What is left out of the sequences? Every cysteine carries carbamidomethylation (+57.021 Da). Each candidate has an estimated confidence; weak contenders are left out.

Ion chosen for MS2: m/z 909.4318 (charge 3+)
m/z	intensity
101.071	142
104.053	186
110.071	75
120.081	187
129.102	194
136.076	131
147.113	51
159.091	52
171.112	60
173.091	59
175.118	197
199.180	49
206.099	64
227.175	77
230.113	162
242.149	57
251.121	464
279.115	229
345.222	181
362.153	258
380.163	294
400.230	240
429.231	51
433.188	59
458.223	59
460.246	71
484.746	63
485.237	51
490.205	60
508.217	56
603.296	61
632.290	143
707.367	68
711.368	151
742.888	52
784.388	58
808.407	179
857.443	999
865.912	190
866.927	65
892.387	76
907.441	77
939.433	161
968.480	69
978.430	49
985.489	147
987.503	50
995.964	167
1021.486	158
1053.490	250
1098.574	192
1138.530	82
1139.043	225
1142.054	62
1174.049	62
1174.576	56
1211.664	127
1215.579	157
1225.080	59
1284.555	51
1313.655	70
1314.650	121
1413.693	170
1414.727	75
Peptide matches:
* MFTAGIDLM[Oxidation]DMASDILQPKGDDVAR	95%
Protein: Delta(3,5)-Delta(2,4)-dienoyl-CoA isomerase, mitochondrial (ECH1, Q13011); Stretches of unproven order: M1-F2, S13-D14, P18-K19, G20-D21, V23-A24
Peak assignments: 175.118 y(1), 345.222 y(3), 460.246 y(4), 632.290 y(6), 857.443 y(8), 429.231 y(8)++, 985.489 y(9), 1098.574 y(10), 1211.664 y(11), 707.367 y(13)++, 742.888 y(14)++, 808.407 y(15)++, 865.912 y(16)++, 939.433 y(17)++, 995.964 y(18)++, 1053.490 y(19)++, 1138.530 y(21)++, 1174.049 y(22)++, 279.115 b(2), 380.163 b(3), 508.217 b(5), 968.480 y(9)-NH3, 484.746 y(9)-NH3++, 1021.486 y(19)-CH4SO++, 1142.054 y(22)-CH4SO++, 1215.579 y(23)-H2O++, 362.153 b(3)-H2O, 433.188 b(4)-H2O, 490.205 b(5)-H2O, 603.296 b(6)-H2O, 978.430 b(9)-H2O, 251.121 a(2), 171.112 int. GI, 173.091 int. TA, 199.180 int. IL-CO, 227.175 int. IL, 230.113 int. TAG, 242.149 int. LQ, 101.071 Imm-Q, 104.053 Imm-M, 120.081 Imm-F

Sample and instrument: The sample under study is from Homo sapiens. Sample details: material: ejaculated spermatozoa. enzyme=trypsin. Note that fragmentation was by HCD.